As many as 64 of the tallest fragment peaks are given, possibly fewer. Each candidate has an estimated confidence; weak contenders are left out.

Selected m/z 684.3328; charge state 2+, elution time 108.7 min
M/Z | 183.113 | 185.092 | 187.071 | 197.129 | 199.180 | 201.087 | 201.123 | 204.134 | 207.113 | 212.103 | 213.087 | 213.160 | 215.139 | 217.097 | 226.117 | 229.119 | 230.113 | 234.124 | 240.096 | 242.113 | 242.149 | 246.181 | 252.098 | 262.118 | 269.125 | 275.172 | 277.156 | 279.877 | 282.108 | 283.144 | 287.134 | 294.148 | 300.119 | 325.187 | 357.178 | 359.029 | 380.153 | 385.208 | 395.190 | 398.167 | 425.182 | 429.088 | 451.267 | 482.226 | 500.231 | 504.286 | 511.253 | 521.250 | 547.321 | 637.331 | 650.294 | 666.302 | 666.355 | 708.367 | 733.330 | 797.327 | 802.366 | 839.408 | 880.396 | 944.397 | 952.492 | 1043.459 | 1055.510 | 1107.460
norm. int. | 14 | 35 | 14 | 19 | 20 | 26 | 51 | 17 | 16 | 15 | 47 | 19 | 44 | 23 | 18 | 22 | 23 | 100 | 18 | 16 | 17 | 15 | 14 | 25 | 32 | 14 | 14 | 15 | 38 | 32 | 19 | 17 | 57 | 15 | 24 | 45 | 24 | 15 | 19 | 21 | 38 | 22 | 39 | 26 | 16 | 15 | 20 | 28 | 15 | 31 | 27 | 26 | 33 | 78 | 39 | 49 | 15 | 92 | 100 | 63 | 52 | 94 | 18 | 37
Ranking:
1. EGTQLMAADYLR - firm
Molecular formula: C58H94N16O20S
Matched intensity: 17%
Measured neutral mass: 1366.651 Da
Residues whose order the peaks leave open: E1-G2, T3-Q4, A8-D9, Y10-R12
Labelled peaks: b2 (187.071); b4-H2O (398.167); y3 (451.267); b5-H2O (511.253); y5 (637.331); y6 (708.367); y7 (839.408); y8 (952.492)
Apparently also in the isolation window: NFYFM[Oxidation]EMNTR (2+, m/z 684.79): b2 (262.118); b3 (425.182); y4 (521.250); y5 (650.294); y6 (797.327); y7 (944.397); y8 (1107.460)

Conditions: Source organism: Chlorobaculum tepidum TLS. Experimental condition: material: whole cell lysate; time: 20 hours post incubation. Digestion enzyme: trypsin. MS2 fragmentation method: HCD.